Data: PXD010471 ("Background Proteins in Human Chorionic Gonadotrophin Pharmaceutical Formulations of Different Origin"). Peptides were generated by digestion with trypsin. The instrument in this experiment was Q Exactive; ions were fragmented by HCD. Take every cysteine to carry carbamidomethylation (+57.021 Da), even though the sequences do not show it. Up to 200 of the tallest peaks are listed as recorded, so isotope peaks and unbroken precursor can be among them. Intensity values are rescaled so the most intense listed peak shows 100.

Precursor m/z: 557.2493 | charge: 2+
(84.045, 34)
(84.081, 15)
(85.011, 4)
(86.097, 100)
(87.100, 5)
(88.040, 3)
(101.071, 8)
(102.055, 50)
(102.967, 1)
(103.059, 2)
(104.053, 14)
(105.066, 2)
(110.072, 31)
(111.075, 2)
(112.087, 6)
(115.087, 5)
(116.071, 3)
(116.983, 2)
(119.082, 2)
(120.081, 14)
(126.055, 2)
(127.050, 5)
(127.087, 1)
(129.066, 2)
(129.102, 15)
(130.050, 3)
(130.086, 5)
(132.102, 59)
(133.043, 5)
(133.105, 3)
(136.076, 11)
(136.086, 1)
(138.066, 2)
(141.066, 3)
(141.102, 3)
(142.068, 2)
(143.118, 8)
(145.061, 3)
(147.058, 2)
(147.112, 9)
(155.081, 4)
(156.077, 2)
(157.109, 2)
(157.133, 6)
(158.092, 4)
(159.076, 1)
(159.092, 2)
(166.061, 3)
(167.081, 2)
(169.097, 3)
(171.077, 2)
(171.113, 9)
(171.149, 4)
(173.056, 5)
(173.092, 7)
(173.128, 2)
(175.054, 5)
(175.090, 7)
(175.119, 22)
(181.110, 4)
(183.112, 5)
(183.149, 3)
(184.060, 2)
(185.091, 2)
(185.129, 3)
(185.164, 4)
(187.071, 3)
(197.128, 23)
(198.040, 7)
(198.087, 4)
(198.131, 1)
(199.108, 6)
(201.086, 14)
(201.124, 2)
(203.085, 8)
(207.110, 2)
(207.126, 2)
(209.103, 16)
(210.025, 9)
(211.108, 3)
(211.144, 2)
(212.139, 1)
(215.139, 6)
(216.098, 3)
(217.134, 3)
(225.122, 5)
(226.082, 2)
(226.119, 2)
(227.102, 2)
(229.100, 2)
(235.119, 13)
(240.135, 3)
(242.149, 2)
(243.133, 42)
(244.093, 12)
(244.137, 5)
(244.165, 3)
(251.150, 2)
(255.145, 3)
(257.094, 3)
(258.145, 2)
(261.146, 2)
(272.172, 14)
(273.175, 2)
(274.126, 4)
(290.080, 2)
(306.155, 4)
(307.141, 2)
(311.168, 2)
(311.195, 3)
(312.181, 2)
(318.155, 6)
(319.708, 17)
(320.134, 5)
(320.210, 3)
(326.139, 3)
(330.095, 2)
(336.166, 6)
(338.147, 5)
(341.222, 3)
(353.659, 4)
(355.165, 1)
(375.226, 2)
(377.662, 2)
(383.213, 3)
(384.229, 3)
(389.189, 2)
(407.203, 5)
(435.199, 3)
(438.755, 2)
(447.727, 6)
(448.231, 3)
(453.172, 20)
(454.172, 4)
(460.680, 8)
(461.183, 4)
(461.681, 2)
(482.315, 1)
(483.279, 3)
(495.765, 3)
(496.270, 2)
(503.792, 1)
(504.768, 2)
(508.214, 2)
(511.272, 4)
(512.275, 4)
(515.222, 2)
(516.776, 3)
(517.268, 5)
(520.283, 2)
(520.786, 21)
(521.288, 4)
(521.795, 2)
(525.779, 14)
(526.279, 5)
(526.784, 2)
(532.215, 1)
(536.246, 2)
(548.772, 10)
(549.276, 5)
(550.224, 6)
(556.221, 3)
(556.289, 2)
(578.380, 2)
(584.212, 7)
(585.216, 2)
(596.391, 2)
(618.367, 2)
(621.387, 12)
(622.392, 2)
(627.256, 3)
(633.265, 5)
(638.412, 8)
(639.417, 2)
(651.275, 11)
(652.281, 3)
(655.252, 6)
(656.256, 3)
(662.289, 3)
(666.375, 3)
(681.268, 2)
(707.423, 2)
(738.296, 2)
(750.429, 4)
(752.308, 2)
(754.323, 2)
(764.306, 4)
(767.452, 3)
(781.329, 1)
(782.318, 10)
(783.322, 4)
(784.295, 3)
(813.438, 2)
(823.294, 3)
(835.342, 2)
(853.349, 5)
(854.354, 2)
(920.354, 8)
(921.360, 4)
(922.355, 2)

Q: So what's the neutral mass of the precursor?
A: First m/z − 1.00728, then × 2: 1112.484 Da.

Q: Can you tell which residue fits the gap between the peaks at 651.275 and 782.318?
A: That is a gap of 131.043, so it matches methionine (M) (residue mass 131.040).

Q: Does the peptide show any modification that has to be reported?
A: No, there is none to report.

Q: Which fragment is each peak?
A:
| m/z | ion |
|---|---|
| 132.102 | y1 +L |
| 261.146 | y2 +E |
| 199.108 | b2 +TP |
| 336.166 | b3 +H |
| 407.203 | b4 +A |
| 536.246 | b5 +E |
| 651.275 | b6 +D |
| 326.139 | b6^2 |
| 782.318 | b7 +M |
| 853.349 | b8 +A |
| 243.133 | y2-18 |
| 318.155 | b3-18 |
| 389.189 | b4-18 |
| 633.265 | b6-18 |
| 764.306 | b7-18 |
| 835.342 | b8-18 |
| 171.113 | a2 |
| 754.323 | a7 |
| 306.155 | internal-PHA |
| 320.134 | internal-HAE-18 |
| 338.147 | internal-HAE |
| 435.199 | internal-PHAE |
| 453.172 | internal-HAED |
| 550.224 | internal-PHAED |
| 681.268 | internal-PHAEDM |
| 84.045 | imm(E-18) |
| 86.097 | imm(L/I) |
| 88.040 | imm(D) |
| 102.055 | imm(E) |
| 104.053 | imm(M) |
| 110.072 | imm(H) |
| 87.100 | imm(L/I) iso1 |
| 103.059 | imm(E) iso1 |
| 111.075 | imm(H) iso1 |
| 133.105 | y1 iso1 |
| 244.137 | y2-18 iso1 |
| 454.172 | internal-HAED iso1 |
| 652.281 | b6 iso1 |
| 783.322 | b7 iso1 |
| 854.354 | b8 iso1 |

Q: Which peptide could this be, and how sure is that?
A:
#1 TPHAEDMAEL 0.99

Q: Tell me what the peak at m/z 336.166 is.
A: The peak at m/z 336.166 is assigned to b3, which represents the first 3 residues (TPH), charge 1+.

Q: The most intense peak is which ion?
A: m/z 86.097, ion imm(L/I), the immonium ion of leucine or isoleucine.

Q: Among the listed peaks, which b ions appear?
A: b2, b3, b4, b5, b6, b7 and b8.